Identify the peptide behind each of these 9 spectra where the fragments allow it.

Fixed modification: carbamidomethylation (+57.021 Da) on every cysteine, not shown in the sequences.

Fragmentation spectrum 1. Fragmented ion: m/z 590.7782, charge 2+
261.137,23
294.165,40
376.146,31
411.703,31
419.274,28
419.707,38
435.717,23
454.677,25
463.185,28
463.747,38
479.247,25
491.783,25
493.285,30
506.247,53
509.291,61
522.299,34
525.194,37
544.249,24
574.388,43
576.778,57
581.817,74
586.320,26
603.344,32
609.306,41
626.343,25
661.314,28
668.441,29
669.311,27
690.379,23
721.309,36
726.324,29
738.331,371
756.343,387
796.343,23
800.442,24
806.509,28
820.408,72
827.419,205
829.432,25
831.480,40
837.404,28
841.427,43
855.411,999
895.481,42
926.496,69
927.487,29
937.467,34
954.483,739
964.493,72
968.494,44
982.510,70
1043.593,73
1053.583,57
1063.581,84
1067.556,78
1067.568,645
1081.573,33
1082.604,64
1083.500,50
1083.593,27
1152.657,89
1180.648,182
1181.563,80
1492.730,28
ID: none found

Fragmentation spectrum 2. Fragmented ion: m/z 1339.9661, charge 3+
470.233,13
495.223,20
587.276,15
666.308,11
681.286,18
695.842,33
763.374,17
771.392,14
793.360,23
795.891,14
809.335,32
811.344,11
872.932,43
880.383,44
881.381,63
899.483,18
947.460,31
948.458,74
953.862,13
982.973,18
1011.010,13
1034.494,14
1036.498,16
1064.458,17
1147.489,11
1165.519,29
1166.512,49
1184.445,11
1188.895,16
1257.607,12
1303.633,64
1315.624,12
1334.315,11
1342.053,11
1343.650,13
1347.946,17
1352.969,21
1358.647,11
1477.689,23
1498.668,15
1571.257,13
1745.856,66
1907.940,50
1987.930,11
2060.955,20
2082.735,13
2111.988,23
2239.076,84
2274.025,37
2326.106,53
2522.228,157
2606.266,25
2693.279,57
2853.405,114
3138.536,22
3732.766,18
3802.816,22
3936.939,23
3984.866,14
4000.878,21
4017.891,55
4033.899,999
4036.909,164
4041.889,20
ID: QSSASGYQAPSTPSFPVSPAYYPGLSSPATSPSPDSAAFR
P(correct): 90%
Competing matches: -
Chemical formula: C179H261N45O61 | Precursor mass error: +1.5 ppm | Protein match: Tensin-1 (TNS1, Q9HBL0) | Protein's organism: Homo sapiens
Identified fragments: {"y25": 2522.23, "y28": 2853.41, "y22": 2239.08, "y13": 1303.63, "prec": 4017.89, "y23": 2326.11, "y19": 1907.94, "b9": 880.38, "y18^2": 872.93, "b22": 2274.03, "y14^2": 695.84, "b8": 809.34, "y9": 947.46, "b12": 1165.52, "y15": 1477.69, "y31": 3138.54, "y38": 3802.82, "int. PAYY": 495.22, "b7": 681.29, "b11": 1064.46, "y7": 763.37, "y16^2": 795.89, "y10": 1034.49, "b12-18": 1147.49, "y6": 666.31}

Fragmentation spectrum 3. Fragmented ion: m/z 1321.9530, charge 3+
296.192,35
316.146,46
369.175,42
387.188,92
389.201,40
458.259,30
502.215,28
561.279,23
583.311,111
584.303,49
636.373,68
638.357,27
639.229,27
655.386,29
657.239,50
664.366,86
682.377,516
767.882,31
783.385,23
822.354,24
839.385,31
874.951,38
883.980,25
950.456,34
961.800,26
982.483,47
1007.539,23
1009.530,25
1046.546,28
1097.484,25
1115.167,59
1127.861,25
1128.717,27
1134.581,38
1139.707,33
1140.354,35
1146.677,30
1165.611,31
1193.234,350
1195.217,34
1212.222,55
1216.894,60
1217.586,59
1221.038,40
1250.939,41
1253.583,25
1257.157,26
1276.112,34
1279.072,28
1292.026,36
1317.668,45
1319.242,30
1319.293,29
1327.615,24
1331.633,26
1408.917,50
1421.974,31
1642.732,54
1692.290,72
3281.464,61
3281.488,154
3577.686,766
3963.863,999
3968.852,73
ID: DTVAPVVPDLSSDIDTSNFDDLEEDKGEEETFPIPK
P(correct): 60%
Competing matches: -
Identified fragments: {"prec": 3963.86, "y32": 3577.69, "b7": 682.38, "b6": 583.31, "b4": 387.19, "b7-18": 664.37, "b3": 316.15, "b4-18": 369.18, "int. EEDK": 502.22, "b10": 1007.54}

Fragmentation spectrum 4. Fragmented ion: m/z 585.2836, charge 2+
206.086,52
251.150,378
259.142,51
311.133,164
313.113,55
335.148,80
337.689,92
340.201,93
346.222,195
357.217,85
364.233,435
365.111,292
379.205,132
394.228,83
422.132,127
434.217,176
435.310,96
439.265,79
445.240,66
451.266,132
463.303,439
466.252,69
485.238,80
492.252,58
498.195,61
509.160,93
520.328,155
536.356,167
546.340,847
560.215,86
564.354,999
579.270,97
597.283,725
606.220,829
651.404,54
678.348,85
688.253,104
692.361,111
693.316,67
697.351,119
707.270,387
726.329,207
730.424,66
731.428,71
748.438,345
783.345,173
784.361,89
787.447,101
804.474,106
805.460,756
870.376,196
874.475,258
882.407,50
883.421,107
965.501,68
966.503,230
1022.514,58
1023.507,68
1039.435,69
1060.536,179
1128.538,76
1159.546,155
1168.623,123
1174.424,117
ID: no confident match

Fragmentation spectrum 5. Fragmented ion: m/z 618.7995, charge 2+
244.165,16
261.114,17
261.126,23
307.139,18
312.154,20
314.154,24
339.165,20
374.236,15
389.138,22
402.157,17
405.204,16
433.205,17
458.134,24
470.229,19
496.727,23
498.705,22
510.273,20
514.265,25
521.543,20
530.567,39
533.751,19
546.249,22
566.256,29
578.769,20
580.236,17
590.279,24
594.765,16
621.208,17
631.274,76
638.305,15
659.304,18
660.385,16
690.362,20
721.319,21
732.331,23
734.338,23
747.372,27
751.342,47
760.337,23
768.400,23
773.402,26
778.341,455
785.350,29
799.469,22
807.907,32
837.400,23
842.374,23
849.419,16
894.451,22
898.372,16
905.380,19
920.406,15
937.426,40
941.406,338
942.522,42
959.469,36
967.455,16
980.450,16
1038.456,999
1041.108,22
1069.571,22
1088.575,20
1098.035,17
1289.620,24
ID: no confident match

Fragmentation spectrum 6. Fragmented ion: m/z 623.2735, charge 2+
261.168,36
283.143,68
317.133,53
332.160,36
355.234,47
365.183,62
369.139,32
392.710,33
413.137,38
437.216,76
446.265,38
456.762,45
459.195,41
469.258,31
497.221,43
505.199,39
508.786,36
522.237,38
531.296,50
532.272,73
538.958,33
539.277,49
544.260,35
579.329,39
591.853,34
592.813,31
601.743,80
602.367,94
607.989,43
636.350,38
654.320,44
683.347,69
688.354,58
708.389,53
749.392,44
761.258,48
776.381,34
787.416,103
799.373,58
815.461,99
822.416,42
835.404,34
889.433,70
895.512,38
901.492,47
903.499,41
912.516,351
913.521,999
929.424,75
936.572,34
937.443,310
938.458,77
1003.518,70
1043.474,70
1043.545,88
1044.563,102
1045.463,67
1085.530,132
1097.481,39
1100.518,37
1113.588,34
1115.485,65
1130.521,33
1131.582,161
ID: MANMDFVFDR
P(correct): 50%
Competing matches: -
Identified fragments: {"y3": 437.22, "y7": 929.42, "y8": 1043.47, "y5": 683.35, "b3": 317.13, "y9-17": 1097.48, "y8^2": 522.24}

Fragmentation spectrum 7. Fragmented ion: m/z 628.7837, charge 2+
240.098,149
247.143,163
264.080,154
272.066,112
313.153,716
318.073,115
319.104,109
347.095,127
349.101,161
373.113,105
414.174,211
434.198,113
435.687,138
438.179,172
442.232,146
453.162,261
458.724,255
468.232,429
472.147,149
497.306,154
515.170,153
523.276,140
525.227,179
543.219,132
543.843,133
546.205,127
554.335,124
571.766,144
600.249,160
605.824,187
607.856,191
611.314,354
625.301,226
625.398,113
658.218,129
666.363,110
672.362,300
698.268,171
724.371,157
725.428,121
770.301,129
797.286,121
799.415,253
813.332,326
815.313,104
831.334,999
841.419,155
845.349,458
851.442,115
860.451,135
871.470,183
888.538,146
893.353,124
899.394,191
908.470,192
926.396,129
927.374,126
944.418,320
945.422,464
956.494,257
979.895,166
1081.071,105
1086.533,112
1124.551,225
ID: unknown

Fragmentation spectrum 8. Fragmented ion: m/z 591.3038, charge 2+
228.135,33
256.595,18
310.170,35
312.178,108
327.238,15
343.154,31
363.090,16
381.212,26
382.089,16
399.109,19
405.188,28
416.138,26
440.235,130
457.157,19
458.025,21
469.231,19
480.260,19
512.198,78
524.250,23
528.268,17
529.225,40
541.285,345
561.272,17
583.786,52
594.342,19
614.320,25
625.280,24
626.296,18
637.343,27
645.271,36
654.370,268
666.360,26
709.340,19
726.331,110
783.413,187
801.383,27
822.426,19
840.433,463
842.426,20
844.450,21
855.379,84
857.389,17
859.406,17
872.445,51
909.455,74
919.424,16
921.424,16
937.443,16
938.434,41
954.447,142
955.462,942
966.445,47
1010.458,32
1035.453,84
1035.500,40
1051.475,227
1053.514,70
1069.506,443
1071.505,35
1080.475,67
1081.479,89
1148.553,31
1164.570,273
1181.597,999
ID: KVVETEDAYK
P(correct): 90%
Competing matches: -
Chemical formula: C52H84N12O19 | Precursor mass error: -3.8 ppm | Protein match: Ras-related protein Rab-35 (RAB35, Q15286) | Protein's organism: Homo sapiens
Identified fragments: {"y8": 954.45, "y6": 726.33, "y7": 855.38, "y9": 1053.51, "b8": 872.45, "b9": 1035.50, "y2": 310.17, "y3": 381.21, "y5": 625.28, "b3": 327.24}
Likely co-fragmented peptide: LNNGEITQHR (2+, m/z 591.30): b2 228.14, y2 312.18, y3 440.24, y4 541.29, y5 654.37, y6 783.41, y7 840.43

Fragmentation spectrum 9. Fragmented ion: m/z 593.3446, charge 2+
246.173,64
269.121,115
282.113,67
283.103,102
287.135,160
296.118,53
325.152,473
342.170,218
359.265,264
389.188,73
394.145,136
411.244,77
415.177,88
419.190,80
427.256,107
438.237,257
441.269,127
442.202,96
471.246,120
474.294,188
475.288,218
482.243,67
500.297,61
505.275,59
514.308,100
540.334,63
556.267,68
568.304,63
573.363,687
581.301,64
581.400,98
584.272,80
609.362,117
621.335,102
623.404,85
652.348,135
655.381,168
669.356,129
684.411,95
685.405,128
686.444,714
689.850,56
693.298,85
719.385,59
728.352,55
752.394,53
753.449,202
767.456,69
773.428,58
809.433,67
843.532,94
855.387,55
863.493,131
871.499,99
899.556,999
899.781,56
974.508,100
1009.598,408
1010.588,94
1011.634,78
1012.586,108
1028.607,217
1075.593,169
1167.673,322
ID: no peptide assigned

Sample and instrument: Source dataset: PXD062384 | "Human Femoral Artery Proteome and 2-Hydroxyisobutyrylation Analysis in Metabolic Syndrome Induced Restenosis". The sample analysed here came from Homo sapiens. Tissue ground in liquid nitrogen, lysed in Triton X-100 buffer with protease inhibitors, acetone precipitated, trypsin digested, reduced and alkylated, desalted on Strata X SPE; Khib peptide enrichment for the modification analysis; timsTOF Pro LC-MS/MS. Cleaved with trypsin. These spectra were measured on timsTOF Pro. The software merged each recognised isotope cluster into one peak at charge 1.